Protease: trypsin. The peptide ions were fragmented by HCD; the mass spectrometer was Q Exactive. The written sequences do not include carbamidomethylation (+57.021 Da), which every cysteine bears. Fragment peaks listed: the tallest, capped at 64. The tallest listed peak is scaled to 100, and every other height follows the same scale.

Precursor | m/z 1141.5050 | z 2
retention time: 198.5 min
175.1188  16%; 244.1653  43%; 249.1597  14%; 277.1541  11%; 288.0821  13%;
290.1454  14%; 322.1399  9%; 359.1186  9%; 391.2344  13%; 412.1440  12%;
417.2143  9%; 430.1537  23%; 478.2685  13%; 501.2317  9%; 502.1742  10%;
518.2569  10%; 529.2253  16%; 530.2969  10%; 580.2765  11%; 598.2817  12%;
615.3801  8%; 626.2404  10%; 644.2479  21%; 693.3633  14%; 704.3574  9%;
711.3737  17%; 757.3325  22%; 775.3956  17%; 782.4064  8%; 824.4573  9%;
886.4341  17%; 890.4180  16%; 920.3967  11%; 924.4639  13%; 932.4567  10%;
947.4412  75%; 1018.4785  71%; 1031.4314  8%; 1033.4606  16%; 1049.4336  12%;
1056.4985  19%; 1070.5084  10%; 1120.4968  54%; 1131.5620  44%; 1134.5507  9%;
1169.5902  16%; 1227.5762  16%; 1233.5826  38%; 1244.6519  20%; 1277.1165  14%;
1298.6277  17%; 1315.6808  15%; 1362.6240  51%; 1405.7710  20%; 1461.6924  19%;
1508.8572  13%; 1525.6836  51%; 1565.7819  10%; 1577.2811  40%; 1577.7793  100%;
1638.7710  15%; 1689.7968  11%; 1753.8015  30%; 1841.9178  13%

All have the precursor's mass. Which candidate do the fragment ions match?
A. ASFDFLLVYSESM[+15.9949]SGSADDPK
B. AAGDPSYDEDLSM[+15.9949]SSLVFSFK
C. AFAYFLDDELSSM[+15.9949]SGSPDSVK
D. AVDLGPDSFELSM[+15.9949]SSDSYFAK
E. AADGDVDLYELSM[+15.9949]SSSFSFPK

AADGDVDLYELSM[+15.9949]SSSFSFPK, listed as E. Looking at matched b and y ions, we get 1 for A, 0 for B, 1 for C, 0 for D and 17 for E.

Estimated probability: 0.90
Fragment matches: y2 244.17, y3 391.23, y4 478.27, y8 886.43, y9 1033.46, y10 1120.50, y11 1233.58, y12 1362.62, y13 1525.68, y14 1638.77, y15 1753.80, b5 430.15, b6 529.23, b7 644.25, b8 757.33, b9 920.40, b10 1049.43, y10-CH4SO 1056.50, y11-CH4SO 1169.59, y12-CH4SO 1298.63, y13-CH4SO 1461.69, y15-CH4SO 1689.80, b5-H2O 412.14, b7-H2O 626.24, b10-H2O 1031.43, a6 501.23, internal DGD 288.08, internal SSF 322.14, internal ADGD 359.12